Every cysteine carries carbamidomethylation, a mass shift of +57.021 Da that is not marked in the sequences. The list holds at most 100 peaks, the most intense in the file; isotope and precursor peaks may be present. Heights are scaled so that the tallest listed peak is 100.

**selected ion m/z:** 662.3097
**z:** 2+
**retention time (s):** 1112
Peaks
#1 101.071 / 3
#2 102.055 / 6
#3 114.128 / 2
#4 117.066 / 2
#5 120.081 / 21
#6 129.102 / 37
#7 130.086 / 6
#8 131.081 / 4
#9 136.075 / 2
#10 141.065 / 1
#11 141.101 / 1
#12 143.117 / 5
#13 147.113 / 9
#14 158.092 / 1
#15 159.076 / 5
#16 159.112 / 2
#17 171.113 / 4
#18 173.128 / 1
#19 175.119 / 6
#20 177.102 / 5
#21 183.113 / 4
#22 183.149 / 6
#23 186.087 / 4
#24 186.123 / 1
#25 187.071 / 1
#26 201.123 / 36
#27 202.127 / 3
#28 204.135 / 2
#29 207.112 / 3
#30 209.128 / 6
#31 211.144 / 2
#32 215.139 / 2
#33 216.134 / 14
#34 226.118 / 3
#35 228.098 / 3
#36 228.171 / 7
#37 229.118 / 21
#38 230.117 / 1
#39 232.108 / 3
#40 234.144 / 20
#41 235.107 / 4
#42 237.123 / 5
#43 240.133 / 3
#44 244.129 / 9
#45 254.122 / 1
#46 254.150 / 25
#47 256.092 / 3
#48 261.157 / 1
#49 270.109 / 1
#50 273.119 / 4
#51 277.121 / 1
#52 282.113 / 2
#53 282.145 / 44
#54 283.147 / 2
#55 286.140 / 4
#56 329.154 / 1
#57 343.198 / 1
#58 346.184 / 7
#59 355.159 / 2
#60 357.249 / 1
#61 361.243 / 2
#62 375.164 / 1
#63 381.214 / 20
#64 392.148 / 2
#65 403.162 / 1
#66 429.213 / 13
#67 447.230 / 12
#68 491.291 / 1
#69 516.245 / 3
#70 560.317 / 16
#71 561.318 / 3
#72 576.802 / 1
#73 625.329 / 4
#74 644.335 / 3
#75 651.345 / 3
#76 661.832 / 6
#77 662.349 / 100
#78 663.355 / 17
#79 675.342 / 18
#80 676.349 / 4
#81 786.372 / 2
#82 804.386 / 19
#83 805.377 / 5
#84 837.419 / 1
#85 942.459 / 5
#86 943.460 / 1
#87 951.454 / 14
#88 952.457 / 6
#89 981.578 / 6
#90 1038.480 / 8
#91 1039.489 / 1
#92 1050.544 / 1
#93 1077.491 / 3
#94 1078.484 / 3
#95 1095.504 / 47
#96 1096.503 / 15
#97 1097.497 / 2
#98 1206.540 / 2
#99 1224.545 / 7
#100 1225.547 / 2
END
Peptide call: VEGSFEDLTGNR
Confidence in the match: 0.99
Molecular formula: C55H86N16O22
Precursor mass error: -4.1 ppm
Matched intensity: 41%
Cleavages seen: 10 of 11
Peaks accounted for:
1095.504 → y10
201.123 → a2
229.118 → b2
120.081 → immonium F
804.386 → y7
675.342 → y6
560.317 → y5
1096.503 → y10 13C
951.454 → y8
447.230 → y4
1038.480 → y9
1224.545 → y11
346.184 → y3
175.119 → y1
102.055 → immonium E
952.457 → y8 13C
159.076 → int. TG
676.349 → y6 13C
235.107 → int. SF
286.140 → b3
131.081 → int. TG-28
273.119 → int. TGN
207.112 → int. SF-28
1077.491 → y10-18
202.127 → a2 13C
1078.484 → y10-18 13C
561.318 → y5 13C
1097.497 → y10 13C2
215.139 → int. LT
786.372 → y7-18
1206.540 → y11-18
1225.547 → y11 13C
355.159 → b4-18
392.148 → int. FED
329.154 → y3-17
187.071 → int. EG
277.121 → int. FE
158.092 → y1-17
141.065 → int. TG-18
1039.489 → y9 13C

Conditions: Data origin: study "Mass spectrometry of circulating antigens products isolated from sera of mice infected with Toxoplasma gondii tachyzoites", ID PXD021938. The study looks for circulating Toxoplasma gondii antigens in the serum of mice with acute infection with the virulent RH strain. Serum taken 60 h after challenge was immunoprecipitated with anti-excretory-secretory antigen serum and the pulled-down proteins were identified by LC-MS/MS. The single run holds this one pull-down. Serum collected 60 h post-infection was depleted of antibodies with Protein G agarose, immunoprecipitated with anti-ESA mouse serum on Protein G beads, separated by 10% SDS-PAGE, and analysed by LC-MS/MS on a Q Exactive HF. Experimental condition: organism: Mus musculus infected with Toxoplasma gondii; material: serum; treatment: infection with T. gondii RH tachyzoites; time: 60 h post-infection; extract: immunoprecipitation with anti-ESA mouse serum, SDS-PAGE. Digestion was done with trypsin. The instrument used was Q Exactive HF.